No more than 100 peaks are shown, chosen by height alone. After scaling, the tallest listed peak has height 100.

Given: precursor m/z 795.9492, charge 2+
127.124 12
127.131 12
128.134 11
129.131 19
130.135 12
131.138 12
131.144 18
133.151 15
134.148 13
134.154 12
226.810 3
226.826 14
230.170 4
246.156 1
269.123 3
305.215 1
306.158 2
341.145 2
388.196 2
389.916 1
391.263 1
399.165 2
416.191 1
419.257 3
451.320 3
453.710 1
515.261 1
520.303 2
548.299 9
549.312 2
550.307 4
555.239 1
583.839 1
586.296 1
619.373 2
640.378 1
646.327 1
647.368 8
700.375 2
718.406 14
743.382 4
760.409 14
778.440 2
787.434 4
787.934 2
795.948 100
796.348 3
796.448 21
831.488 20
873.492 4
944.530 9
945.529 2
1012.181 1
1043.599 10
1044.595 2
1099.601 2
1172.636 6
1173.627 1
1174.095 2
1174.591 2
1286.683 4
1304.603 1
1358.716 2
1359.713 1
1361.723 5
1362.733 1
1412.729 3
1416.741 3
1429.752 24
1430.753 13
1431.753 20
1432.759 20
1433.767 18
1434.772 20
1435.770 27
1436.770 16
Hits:
1. (tmtpro)-NEVALPNGFVAR: almost certain, 99%
Intensity explained: 62%
Backbone bonds with an ion: 8 of 11
Observed mass: 1589.884 Da
Residues the ladder does not order: P6-N7, F9-V10, A11-R12
Annotated peaks: 127.124 reporter ion, 127.131 reporter ion, 128.134 reporter ion, 129.131 reporter ion, 130.135 reporter ion, 131.138 reporter ion, 131.144 reporter ion, 133.151 reporter ion, 134.148 reporter ion, 134.154 reporter ion, 246.156 y2, 269.123 int PNG, 305.215 whole tag, 391.263 a1, 416.191 int PNGF, 419.257 b1, 515.261 int PNGFV, 520.303 a2, 548.299 b2, 549.312 y5, 586.296 int PNGFVA, 619.373 a3, 646.327 y6-17, 647.368 b3, 718.406 b4, 743.382 y7-17, 760.409 y7, 787.434 parent-17^2, 787.934 parent-17^2 iso1, 795.948 parent^2, 796.448 parent^2 iso1, 831.488 b5, 873.492 y8, 944.530 y9, 945.529 y9 iso1, 1043.599 y10, 1044.595 y10 iso1, 1099.601 b8, 1172.636 y11

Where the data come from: This one is from Bdellovibrio bacteriovorus HD100. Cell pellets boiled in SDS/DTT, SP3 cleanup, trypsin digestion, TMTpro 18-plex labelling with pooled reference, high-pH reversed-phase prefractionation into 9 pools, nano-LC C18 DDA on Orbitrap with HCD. The sample: strain: HD100 and K-12 MG1655; material: cell pellet; genotype: wild type; medium: Ca/HEPES buffer. Enzyme: trypsin. The measurements were made on Orbitrap Fusion Lumos.